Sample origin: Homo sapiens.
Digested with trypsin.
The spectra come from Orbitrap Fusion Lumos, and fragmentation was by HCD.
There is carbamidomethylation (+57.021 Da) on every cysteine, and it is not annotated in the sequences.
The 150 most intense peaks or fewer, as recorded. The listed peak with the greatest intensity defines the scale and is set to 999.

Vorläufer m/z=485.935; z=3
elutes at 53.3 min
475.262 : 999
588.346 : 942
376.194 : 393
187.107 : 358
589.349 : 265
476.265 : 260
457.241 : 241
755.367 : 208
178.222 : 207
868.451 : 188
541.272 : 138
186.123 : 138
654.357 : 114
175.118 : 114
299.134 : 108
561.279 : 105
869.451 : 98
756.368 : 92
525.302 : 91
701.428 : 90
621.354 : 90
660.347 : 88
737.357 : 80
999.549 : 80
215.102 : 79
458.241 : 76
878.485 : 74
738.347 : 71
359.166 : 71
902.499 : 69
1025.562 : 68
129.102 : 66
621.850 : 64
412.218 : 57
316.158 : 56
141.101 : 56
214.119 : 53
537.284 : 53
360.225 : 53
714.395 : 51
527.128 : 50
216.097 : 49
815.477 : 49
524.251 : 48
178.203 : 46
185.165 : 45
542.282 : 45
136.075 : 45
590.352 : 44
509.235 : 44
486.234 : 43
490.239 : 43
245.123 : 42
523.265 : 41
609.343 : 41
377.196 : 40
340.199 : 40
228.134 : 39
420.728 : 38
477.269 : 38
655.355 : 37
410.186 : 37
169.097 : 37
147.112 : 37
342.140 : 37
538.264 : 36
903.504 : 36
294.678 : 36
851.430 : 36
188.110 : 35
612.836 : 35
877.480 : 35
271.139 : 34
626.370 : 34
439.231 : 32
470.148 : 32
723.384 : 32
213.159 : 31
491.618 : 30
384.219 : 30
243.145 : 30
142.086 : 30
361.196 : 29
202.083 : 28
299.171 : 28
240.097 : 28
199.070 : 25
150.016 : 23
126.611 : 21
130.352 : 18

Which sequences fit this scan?
DVK[GG]PSNILVNSR [confident, 99%]

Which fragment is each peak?
175.12 → y1+
185.17 → internal-LV-CO
186.12 → internal-VN-CO
187.11 → a2+
188.11 → a2+ isotope
202.08 → internal-SN
213.16 → internal-LV
214.12 → internal-VN
215.10 → b2+
228.13 → internal-NI
245.12 → y2-NH3+
294.68 → y5++
299.13 → internal-PSN
340.20 → internal-K[GG]P
359.17 → y3-NH3+
376.19 → y3+
377.20 → y3+ isotope
412.22 → internal-PSNI
439.23 → b3-H2O+
457.24 → b3+
458.24 → b3+ isotope
475.26 → y4+
476.27 → y4+ isotope
477.27 → y4+ 2nd isotope
525.30 → internal-PSNIL
541.27 → internal-K[GG]PSN
588.35 → y5+
589.35 → y5+ isotope
590.35 → y5+ 2nd isotope
612.84 → y10-NH3++
621.35 → y10++
621.85 → y10++ isotope
701.43 → y6+
737.36 → b6-H2O+
738.35 → b6-NH3+
755.37 → b6+
756.37 → b6+ isotope
815.48 → y7+
851.43 → b7-NH3+
868.45 → b7+
869.45 → b7+ isotope
902.50 → y8+
903.50 → y8+ isotope
999.55 → y9+